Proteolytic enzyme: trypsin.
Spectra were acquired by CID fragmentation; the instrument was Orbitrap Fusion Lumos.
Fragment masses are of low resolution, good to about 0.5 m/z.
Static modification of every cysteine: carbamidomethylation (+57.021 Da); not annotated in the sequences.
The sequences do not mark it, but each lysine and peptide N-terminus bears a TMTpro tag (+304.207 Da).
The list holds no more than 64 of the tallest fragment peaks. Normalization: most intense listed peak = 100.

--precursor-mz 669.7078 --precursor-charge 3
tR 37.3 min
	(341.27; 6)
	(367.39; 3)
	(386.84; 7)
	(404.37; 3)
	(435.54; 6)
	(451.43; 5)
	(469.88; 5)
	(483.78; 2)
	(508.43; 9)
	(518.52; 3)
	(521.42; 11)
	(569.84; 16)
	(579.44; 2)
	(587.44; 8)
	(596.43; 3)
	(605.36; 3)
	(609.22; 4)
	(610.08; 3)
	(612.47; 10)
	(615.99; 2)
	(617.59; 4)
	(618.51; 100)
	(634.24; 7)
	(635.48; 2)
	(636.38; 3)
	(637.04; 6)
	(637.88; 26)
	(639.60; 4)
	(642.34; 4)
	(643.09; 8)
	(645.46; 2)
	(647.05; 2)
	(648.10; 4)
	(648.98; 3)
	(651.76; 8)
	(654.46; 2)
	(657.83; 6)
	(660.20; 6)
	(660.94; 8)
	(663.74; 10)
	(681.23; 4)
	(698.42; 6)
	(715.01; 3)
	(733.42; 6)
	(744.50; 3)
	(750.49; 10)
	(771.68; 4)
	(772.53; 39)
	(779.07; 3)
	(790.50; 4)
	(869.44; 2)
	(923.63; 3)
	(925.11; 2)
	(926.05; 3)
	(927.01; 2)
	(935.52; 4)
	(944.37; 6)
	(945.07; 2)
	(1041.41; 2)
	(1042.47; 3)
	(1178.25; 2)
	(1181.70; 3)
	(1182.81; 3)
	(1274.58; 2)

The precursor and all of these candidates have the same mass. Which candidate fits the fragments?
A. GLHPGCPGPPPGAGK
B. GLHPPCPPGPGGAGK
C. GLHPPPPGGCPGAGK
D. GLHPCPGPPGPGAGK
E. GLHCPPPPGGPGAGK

Option E. Compare the matched b and y ions: 14 for A, 16 for B, 13 for C, 21 for D and 25 for E.

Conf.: almost certain, 99%
Fragment assignments: 451.43 y1; 508.43 y2; 521.42 y9^2; 569.84 y10^2; 579.44 y3; 612.47 b3; 618.51 y11^2 or y4-H2O; 636.38 y4; 637.88 b10^2; 663.74 precursor-H2O^3; 698.42 y12^2; 715.01 b12^2; 744.50 a4; 750.49 b13^2; 772.53 b4; 779.07 b14^2; 790.50 y6; 869.44 b5